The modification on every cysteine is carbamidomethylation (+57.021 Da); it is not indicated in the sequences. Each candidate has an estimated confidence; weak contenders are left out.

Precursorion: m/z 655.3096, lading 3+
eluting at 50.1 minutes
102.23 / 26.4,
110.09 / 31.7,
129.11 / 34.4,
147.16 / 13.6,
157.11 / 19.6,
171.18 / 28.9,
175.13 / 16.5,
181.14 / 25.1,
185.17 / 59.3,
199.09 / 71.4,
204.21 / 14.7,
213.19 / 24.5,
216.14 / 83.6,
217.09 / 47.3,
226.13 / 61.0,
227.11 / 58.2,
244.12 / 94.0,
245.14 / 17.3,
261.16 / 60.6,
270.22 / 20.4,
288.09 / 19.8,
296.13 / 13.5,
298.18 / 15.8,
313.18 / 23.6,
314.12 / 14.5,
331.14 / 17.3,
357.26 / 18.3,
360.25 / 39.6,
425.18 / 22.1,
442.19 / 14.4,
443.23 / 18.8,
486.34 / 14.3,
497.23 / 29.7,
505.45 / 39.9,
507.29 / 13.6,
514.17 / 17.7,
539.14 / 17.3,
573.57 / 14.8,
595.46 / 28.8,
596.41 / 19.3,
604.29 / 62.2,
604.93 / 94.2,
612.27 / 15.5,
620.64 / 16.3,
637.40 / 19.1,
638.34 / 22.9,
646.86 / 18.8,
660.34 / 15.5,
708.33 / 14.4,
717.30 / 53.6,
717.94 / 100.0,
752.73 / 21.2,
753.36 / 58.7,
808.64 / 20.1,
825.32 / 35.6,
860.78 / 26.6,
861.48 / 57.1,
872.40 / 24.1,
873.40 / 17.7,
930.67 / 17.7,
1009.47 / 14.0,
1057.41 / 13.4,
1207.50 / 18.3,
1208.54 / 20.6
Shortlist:
1) NESEAPEPTHFEVHVGGK [confident]
Matched intensity: 47%
Bonds covered: 13 of 17
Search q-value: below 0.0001
Neutral mass: 1962.907 Da
Stretches of unproven order: N1-E2, P6-E7, P8-T9, E12-V13
Fragment assignments:
102.23 / 26.4 "?",
110.09 / 31.7 "immonium H",
129.11 / 34.4 "y1-H2O+",
147.16 / 13.6 "y1+",
157.11 / 19.6 "?",
171.18 / 28.9 "?",
175.13 / 16.5 "?",
181.14 / 25.1 "?",
185.17 / 59.3 "?",
199.09 / 71.4 "?",
204.21 / 14.7 "y2+",
213.19 / 24.5 "?",
216.14 / 83.6 "a2+",
217.09 / 47.3 "?",
226.13 / 61.0 "b2-H2O+",
227.11 / 58.2 "?",
244.12 / 94.0 "b2+",
245.14 / 17.3 "?",
261.16 / 60.6 "y3+",
270.22 / 20.4 "?",
288.09 / 19.8 "?",
296.13 / 13.5 "?",
298.18 / 15.8 "?",
313.18 / 23.6 "b3-H2O+",
314.12 / 14.5 "?",
331.14 / 17.3 "b3+",
357.26 / 18.3 "?",
360.25 / 39.6 "y4+",
425.18 / 22.1 "?",
442.19 / 14.4 "b4-H2O+",
443.23 / 18.8 "b4-NH3+",
486.34 / 14.3 "?",
497.23 / 29.7 "y5+",
505.45 / 39.9 "y9++",
507.29 / 13.6 "?",
514.17 / 17.7 "b5-NH3+",
539.14 / 17.3 "?",
573.57 / 14.8 "?",
595.46 / 28.8 "y11-H2O++",
596.41 / 19.3 "?",
604.29 / 62.2 "y11++",
604.93 / 94.2 "?",
612.27 / 15.5 "?",
620.64 / 16.3 "b11++",
637.40 / 19.1 "?",
638.34 / 22.9 "?",
646.86 / 18.8 "?",
660.34 / 15.5 "?",
708.33 / 14.4 "y7-NH3+ or y13-H2O++",
717.30 / 53.6 "y13++",
717.94 / 100.0 "?",
752.73 / 21.2 "?",
753.36 / 58.7 "y14++",
808.64 / 20.1 "y15-H2O++",
825.32 / 35.6 "?",
860.78 / 26.6 "y16++",
861.48 / 57.1 "?",
872.40 / 24.1 "y8+",
873.40 / 17.7 "?",
930.67 / 17.7 "?",
1009.47 / 14.0 "y9+",
1057.41 / 13.4 "?",
1207.50 / 18.3 "y11+",
1208.54 / 20.6 "?"

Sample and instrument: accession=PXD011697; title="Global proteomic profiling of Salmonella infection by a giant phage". The sample derives from Salmonella phage SPN3US. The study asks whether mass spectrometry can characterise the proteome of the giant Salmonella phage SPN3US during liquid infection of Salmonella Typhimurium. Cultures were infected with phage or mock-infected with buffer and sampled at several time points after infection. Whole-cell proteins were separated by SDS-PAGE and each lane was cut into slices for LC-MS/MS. Proteolytic enzyme: trypsin. Mass spectrometer used: Orbitrap Fusion Lumos. The fragment scans are low resolution (about ±0.5 m/z).